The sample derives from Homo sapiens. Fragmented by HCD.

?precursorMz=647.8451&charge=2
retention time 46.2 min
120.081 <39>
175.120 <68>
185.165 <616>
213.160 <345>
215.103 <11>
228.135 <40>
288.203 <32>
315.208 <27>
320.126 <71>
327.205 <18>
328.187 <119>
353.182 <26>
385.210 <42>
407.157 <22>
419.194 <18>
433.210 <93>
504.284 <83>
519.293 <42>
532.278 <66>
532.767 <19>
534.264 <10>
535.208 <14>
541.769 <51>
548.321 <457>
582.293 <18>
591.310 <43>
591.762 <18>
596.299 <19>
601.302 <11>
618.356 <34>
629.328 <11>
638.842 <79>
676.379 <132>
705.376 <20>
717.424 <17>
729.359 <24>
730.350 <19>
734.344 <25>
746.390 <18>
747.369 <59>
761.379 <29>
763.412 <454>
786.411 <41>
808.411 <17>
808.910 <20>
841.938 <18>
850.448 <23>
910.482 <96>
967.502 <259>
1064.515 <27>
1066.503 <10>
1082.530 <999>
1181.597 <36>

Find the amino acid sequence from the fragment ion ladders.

The precursor at m/z 647.8451, charge 2+, has a neutral mass of 1293.676 Da.

The y ions, taken from the C-terminus, build up from water plus a proton (19.018):
y1 175.120: +156.102 = R
y2 288.203: +113.083 = L/I
y4 548.321: +260.118 = a gap, perhaps L/I + M(+15.99), or P + Y
y5 676.379: +128.058 = Q
y6 763.412: +87.033 = S
y7 910.482: +147.070 = F
y8 967.502: +57.020 = G
y9 1082.530: +115.028 = D
y10 1181.597: +99.067 = V
Difference between MH+ and the last y ion: 113.09 = L/I

Starting from a proton (1.007), the b series reads from the N-terminus:
b2 213.160: +212.153 = a gap, perhaps L/I + V
b3 328.187: +115.027 = D
b4 385.210: +57.023 = G
b5 532.278: +147.068 = F
b7 747.369: +215.091 = a gap, perhaps N + T, or Q + S

These steps get as far as LVDGFSQ{260.118}LR, leaving the gaps open. Any L could be I.

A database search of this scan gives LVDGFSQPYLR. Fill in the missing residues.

- PY: calculated 260.116, observed 260.118
Whole peptide: calculated 1293.672 Da, measured 1293.676.

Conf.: 0.99
Labelled peaks:
120.08	imm. F
175.12	y1
185.17	a2
213.16	b2
215.10	int. VD
288.20	y2
320.13	int. DGF
328.19	b3
385.21	b4
407.16	int. DGFS
419.19	int. VDGF
504.28	a5
532.28	b5
532.77	y9-H2O^2
541.77	y9^2
548.32	y4
582.29	y10-H2O^2
601.30	b6-H2O
638.84	parent-H2O^2
676.38	y5
729.36	b7-H2O
730.35	b7-NH3
746.39	y6-NH3
747.37	b7
763.41	y6
910.48	y7
967.50	y8
1064.52	y9-H2O
1082.53	y9
1181.60	y10
Likely co-fragmented peptide: VQVPENSPVGSMVVSVSAR, 3+, precursor 648.01. Ions: b2 228.14, b3 327.21, y5 519.29, y6 618.36, y7 717.42